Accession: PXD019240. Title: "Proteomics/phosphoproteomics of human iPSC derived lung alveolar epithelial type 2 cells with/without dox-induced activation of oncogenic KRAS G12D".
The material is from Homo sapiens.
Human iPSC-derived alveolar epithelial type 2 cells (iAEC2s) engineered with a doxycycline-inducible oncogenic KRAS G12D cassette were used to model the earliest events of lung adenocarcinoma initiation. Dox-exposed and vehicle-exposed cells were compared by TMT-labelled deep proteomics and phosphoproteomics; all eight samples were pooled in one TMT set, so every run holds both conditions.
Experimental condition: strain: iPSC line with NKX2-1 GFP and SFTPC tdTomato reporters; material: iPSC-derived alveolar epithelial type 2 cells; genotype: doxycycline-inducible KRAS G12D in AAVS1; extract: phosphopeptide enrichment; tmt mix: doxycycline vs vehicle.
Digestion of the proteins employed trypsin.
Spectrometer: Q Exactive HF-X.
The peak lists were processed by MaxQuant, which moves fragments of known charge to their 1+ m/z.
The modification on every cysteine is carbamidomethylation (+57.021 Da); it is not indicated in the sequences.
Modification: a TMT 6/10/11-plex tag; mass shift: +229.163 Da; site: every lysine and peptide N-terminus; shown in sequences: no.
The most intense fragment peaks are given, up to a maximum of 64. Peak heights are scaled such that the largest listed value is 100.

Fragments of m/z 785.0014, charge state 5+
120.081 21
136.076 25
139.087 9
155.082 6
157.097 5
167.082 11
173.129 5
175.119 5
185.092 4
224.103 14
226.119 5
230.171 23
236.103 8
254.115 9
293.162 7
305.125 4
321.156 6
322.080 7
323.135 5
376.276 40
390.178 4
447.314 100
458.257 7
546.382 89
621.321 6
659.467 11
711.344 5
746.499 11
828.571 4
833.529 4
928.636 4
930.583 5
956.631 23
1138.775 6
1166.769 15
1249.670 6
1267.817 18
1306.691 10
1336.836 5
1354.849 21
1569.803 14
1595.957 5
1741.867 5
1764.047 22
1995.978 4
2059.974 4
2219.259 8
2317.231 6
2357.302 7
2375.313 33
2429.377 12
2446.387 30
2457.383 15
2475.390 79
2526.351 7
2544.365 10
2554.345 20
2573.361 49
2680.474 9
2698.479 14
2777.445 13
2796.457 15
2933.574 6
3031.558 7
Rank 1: LQKQPLTSPGSVS[+79.9663]PSRDSS[+79.9663]VPGS[+79.9663]PSSIVAK
Estimated confidence: 35%
Could also be: LQKQPLTSPGSVS[+79.9663]PSRDS[+79.9663]SVPGS[+79.9663]PSSIVAK - 35%; LQKQPLTSPGSVS[+79.9663]PSRDS[+79.9663]S[+79.9663]VPGSPSSIVAK - 10%; LQKQPLTSPGSVS[+79.9663]PS[+79.9663]RDSSVPGS[+79.9663]PSSIVAK - 5%; something unlisted - 15%
The doubt is over which residue is modified.
Peak identities for the first candidate: internal PG = 155.08 | internal SP-CO = 157.10 | internal SP-H2O = 167.08 | internal SP = 185.09 | internal QP = 226.12 | cleaved tag = 230.17 | internal PGS[+79.9663] = 322.08 | y1 = 376.28 | y2 = 447.31 | y3 = 546.38 | y4 = 659.47 | y5 = 746.50 | b3 = 828.57 | y6 = 833.53 | a4 = 928.64 | y7 = 930.58 | b4 = 956.63 | a6 = 1138.78 | b6 = 1166.77 | b7 = 1267.82 | b8-H2O = 1336.84 | b8 = 1354.85 | b11 = 1595.96 | b13-H3PO4 = 1764.05 | y17 = 2059.97 | b17-H3PO4 = 2219.26 | b17 = 2317.23